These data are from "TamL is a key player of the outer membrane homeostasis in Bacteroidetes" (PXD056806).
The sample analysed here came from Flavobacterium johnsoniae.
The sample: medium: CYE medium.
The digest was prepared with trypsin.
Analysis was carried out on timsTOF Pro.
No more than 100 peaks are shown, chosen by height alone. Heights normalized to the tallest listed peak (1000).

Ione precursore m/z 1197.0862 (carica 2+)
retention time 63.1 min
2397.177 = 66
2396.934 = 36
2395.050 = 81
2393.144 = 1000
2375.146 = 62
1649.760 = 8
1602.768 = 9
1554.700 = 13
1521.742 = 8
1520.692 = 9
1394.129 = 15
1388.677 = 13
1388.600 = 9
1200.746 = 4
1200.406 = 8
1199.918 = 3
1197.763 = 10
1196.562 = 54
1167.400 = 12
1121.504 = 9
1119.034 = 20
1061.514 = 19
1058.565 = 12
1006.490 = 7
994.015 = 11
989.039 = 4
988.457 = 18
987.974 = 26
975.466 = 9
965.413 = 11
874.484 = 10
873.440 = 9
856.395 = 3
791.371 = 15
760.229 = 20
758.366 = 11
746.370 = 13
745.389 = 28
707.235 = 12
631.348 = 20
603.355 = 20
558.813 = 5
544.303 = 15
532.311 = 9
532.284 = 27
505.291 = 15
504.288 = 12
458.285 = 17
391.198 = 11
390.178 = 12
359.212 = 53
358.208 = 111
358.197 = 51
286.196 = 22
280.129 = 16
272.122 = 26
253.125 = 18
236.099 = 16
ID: GVDFIVC(cam)NTDSQALQNSSVPNK [0.90]
Molecular formula: C100H161N29O37S
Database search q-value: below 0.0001
From protein: Cell division protein FtsZ (ftsZ, A0A1J7CQR7)
Species: Flavobacterium johnsoniae
Precursor neutral mass: 2392.158 Da
Peak annotations:
b3: 272.122
y3: 358.208
y3 isotope: 359.212
b5: 532.284
y5: 544.303
b6: 631.348
y7: 745.389
b7: 791.371
y8: 873.440
y18++: 987.974
b9-H2O: 988.457
y19++: 1061.514
y20++: 1119.034
b10: 1121.504
b14: 1520.692
y15: 1602.768
precursor: 2393.144